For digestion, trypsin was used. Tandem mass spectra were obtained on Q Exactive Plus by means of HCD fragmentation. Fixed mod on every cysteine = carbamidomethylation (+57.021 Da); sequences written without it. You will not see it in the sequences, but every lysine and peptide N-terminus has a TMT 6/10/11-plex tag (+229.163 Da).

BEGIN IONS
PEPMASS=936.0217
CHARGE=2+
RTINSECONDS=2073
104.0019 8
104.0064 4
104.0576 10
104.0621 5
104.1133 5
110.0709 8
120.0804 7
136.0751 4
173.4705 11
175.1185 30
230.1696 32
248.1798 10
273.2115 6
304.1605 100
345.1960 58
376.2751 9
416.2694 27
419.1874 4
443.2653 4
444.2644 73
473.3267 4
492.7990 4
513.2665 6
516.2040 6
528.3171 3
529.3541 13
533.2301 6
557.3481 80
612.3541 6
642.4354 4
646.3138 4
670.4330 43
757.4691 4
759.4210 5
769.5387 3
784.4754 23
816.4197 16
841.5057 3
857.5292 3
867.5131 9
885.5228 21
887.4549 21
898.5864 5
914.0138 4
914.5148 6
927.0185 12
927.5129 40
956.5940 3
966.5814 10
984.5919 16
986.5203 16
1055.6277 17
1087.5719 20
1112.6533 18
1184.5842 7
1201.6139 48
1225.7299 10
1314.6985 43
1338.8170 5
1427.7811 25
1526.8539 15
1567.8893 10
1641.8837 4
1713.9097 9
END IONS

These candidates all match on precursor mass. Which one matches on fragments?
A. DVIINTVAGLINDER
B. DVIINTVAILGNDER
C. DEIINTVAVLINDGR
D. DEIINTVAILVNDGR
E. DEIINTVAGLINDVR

It is A, DVIINTVAGLINDER. Per candidate, the matched b and y ions number 25 for A, 22 for B, 3 for C, 3 for D and 3 for E.

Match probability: 99%
Annotated peaks:
y2	304.1605
b3	557.3481
b2	444.2644
b1	345.1960
y11	1201.6139
y12	1314.6985
b4	670.4330
p-NH3^2+	927.5129
whole tag	230.1696
y1	175.1185
a2	416.2694
y13	1427.7811
b5	784.4754
y8	887.4549
b6	885.5228
y10	1087.5719
b9	1112.6533
b8	1055.6277
y9	986.5203
y7	816.4197
b7	984.5919
y14	1526.8539
a3	529.3541
p-H2O^2+	927.0185
b13	1567.8893
b7-H2O	966.5814
b10	1225.7299
b6-H2O	867.5131
y11-NH3	1184.5842
y4-NH3	516.2040
y4	533.2301
b11	1338.8170
y5	646.3138
y3	419.1874
a4	642.4354
a7	956.5940
a6	857.5292